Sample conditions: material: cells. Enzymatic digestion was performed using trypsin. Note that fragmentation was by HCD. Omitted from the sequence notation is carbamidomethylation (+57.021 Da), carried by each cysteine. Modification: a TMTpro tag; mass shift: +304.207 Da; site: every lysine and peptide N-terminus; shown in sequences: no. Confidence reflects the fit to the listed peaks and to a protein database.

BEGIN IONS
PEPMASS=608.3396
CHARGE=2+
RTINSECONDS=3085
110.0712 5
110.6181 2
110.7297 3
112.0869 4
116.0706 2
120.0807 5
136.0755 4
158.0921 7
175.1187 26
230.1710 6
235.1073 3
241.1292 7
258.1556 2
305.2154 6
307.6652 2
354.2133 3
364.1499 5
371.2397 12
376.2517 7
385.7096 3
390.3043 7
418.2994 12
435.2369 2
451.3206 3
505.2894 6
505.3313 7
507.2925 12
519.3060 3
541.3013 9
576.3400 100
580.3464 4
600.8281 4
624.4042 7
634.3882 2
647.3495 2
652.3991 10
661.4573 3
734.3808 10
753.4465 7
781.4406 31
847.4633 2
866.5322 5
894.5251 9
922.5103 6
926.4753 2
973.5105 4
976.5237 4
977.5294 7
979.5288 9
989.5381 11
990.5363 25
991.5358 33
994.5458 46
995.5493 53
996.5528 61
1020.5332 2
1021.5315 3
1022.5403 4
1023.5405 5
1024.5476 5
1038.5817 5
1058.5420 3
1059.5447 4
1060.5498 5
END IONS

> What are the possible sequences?
ISFELM(ox)R, 98%

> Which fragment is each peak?
112.0869 → R-NH3 immonium
120.0807 → F immonium
158.0921 → y1-NH3+
175.1187 → y1+
258.1556 → y2-CH4SO+
305.2154 → whole tag
371.2397 → y3-CH4SO+
390.3043 → a1+
418.2994 → b1+
435.2369 → y3+
505.3313 → b2+
576.3400 → parent-CH4SO++
624.4042 → a3+
634.3882 → b3-H2O+
647.3495 → y5-CH4SO+
652.3991 → b3+
734.3808 → y6-CH4SO+
753.4465 → a4+
781.4406 → b4+
866.5322 → a5+
894.5251 → b5+
1023.5405 → b6-H2O+
1024.5476 → b6-H2O+ isotope

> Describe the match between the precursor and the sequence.
The m/z calculates to 608.3400, so the error is -0.6 ppm.

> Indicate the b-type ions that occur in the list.
b1, b2, b3, b4 and b5.

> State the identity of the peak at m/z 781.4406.
The ion observed at m/z 781.4406 is b4+. It represents the first 4 residues (ISFE), charge 1+.

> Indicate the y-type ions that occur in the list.
y1 and y3.